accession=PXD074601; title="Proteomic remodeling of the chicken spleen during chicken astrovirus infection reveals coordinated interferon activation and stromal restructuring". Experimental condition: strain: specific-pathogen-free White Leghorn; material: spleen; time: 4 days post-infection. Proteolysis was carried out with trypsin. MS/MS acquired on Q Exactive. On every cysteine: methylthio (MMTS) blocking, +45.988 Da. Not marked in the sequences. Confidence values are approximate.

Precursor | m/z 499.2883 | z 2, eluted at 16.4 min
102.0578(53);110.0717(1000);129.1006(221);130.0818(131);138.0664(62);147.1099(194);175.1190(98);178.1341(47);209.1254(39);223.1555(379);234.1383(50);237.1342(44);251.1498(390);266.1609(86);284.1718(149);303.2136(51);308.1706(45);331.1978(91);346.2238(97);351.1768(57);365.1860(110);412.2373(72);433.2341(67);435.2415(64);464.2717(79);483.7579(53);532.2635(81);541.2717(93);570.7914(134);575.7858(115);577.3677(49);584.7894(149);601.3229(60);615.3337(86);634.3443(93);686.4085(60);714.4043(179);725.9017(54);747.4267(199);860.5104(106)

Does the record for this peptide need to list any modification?
No modifications to list.

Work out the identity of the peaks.
- imm. H, 110.0717
- b2, 251.1498
- a2, 223.1555
- y1-H2O, 129.1006
- y6, 747.4267
- b6, 714.4043
- y2, 284.1718
- y7, 860.5104
- b3-H2O, 346.2238
- y5, 634.3443
- y2-H2O, 266.1609
- b5, 615.3337
- a6, 686.4085
- HNV internal, 351.1768
- b5 2+, 308.1706
- VH internal, 237.1342

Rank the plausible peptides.
HLIHNVHK [0.99]

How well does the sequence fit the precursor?
The mass error is +0.3 ppm, as the calculated m/z is 499.2881.

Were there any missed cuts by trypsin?
None present.